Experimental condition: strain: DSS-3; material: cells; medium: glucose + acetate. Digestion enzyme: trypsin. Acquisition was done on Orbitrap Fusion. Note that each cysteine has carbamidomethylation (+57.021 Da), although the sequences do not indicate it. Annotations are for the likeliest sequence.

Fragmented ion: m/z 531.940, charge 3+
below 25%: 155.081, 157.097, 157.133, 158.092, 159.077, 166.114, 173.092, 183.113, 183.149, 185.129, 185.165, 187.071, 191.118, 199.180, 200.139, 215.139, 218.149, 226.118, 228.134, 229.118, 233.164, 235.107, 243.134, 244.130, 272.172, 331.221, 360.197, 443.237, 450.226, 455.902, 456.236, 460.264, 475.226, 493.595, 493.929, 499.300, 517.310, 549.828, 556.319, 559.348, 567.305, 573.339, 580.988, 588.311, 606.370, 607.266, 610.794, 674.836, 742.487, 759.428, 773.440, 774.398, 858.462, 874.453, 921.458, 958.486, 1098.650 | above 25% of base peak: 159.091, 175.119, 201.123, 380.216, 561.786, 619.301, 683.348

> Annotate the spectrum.
175.12 → y1
331.22 → y2
166.11 → y2^2
460.26 → y3
573.34 → y4
759.43 → y5
380.22 → y5^2
874.45 → y6
561.79 → y8^2
683.35 → y10^2
455.90 → y10^3
493.60 → y11^3
229.12 → b2
619.30 → b5
158.09 → y1-NH3
443.24 → y3-NH3
556.32 → y4-NH3
958.49 → y7-NH3
610.79 → y9-NH3^2
674.84 → y10-NH3^2
201.12 → a2
215.14 → int. LE-CO
243.13 → int. LE
244.13 → int. KD
159.09 → immonium W

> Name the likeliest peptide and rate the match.
DLKDFTDWLERR (confidence 0.99)